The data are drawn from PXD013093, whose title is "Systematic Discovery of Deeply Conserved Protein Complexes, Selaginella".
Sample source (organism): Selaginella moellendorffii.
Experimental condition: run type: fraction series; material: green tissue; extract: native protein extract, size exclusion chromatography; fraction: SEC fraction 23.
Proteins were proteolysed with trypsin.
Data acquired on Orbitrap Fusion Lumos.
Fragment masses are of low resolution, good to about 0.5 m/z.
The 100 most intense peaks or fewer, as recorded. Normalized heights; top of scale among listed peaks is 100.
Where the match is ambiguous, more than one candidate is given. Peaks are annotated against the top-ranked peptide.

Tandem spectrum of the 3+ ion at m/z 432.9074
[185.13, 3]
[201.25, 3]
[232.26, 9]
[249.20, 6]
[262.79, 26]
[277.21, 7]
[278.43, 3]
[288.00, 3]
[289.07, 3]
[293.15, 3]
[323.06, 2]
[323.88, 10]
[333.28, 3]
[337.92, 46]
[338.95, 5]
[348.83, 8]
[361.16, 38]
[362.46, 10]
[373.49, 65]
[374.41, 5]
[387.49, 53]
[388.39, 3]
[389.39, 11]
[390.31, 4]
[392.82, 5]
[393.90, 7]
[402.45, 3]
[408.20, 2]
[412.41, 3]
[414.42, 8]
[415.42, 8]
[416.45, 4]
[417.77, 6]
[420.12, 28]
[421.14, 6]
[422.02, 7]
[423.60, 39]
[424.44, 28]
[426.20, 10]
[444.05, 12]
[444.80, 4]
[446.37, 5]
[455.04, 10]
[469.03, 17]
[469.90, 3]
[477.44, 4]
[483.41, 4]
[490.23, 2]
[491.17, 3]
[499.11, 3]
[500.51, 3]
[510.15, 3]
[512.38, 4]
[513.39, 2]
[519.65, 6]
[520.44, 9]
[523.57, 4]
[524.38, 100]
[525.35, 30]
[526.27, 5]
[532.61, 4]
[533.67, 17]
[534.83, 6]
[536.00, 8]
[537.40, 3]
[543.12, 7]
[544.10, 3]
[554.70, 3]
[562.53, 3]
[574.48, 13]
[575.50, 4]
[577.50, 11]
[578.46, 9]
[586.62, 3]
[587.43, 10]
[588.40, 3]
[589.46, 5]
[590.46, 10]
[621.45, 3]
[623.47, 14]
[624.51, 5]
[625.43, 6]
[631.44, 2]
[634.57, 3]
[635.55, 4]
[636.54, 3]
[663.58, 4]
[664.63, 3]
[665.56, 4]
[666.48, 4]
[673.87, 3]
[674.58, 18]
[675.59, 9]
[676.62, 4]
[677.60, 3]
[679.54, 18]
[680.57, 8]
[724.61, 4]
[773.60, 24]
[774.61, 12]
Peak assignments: {"232.26": "y2 +GR", "524.38": "y4 +YE", "262.79": "y4++", "623.47": "y5 +V", "389.39": "y7++ +GP", "362.46": "y10+++ +HAV", "520.44": "b5", "577.50": "b6 +G", "674.58": "b7 +P", "337.92": "b7++", "773.60": "b8 +V", "387.49": "b8++", "469.03": "b9++ +Y", "533.67": "b10++ +E", "590.46": "y11-H2O++", "361.16": "y3 or y6++", "525.35": "y4 M+1", "624.51": "y5 M+1", "675.59": "b7 M+1", "774.61": "b8 M+1"}
Sequence: VIHAVGPVYEGR
Match probability: 99%
Not ruled out: none in contention
Intensity explained: 47%
Neutral mass: 1295.700 Da
Stretches of unproven order: V1-I2, H3-V5, G11-R12